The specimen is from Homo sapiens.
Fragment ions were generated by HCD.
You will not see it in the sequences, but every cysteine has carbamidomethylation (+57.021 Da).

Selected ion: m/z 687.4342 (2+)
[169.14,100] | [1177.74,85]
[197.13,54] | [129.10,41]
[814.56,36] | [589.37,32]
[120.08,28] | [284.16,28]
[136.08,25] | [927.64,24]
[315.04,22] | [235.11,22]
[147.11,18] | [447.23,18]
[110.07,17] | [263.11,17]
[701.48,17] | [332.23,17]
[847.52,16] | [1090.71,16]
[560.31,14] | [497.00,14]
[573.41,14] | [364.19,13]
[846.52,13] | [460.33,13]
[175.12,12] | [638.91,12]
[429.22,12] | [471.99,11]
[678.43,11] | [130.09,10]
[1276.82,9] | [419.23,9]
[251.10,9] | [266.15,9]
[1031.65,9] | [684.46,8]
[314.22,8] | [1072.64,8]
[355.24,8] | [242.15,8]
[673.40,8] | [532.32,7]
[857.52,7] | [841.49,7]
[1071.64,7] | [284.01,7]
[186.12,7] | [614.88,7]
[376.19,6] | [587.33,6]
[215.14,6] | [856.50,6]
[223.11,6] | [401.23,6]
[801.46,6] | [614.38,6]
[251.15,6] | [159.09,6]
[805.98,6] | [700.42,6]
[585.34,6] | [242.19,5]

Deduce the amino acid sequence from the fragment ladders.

Precursor (2+) at m/z 687.4342: neutral mass 1372.854 Da.

With water plus a proton (19.018) as the starting point, the y ladder from the C-terminus reads:
y1 147.11: +128.09 = K
y3 332.23: +185.12 = a gap that may be G + K (this step gives no order)
y4 460.33: +128.10 = K
y5 573.41: +113.08 = L/I
y6 701.48: +128.07 = Q
y7 814.56: +113.08 = L/I
y8 927.64: +113.08 = L/I
y9 1090.71: +163.07 = Y
y10 1177.74: +87.03 = S
y11 1276.82: +99.08 = V
From the final y ion to the full peptide (MH+): 97.04 = P

The b ladder begins at 1.007 (a proton) and is read from the N-terminus:
b2 197.13: +196.12 = a gap that may be P + V (this step gives no order)
b3 284.16: +87.03 = S
b4 447.23: +163.07 = Y
b5 560.31: +113.08 = L/I
b6 673.40: +113.09 = L/I
b7 801.46: +128.06 = Q

That gives PVSYLLQLK[185.12 Da]K; these steps do not settle the rest. Mass does not tell L from I, so L stands for either.

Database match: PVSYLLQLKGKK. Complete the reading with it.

GK weighs 185.116, for the gap of 185.12.
Whole peptide: calculated 1372.844 Da, measured 1372.854.

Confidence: 99%
Fragment annotation: 147.11: y1 +K | 332.23: y3 +GK | 460.33: y4 +K | 573.41: y5 +L | 701.48: y6 +Q | 814.56: y7 +L | 927.64: y8 +L | 1090.71: y9 +Y | 1177.74: y10 +S | 589.37: y10++ | 1276.82: y11 +V | 638.91: y11++ | 197.13: b2 +PV | 284.16: b3 +S | 447.23: b4 +Y | 560.31: b5 +L | 673.40: b6 +L | 801.46: b7 +Q | 614.38: b11++ | 129.10: y1-H2O | 130.09: y1-NH3 | 314.22: y3-H2O | 266.15: b3-H2O | 429.22: b4-H2O | 169.14: a2 | 419.23: a4 | 532.32: a5 | 678.43: p-H2O++ | 186.12: internal-KG | 223.11: internal-SY-CO | 242.15: internal-LQ | 242.19: internal-LK | 251.10: internal-SY | 355.24: internal-LLQ | 364.19: internal-SYL | 136.08: immonium Y | 614.88: b11++ isotope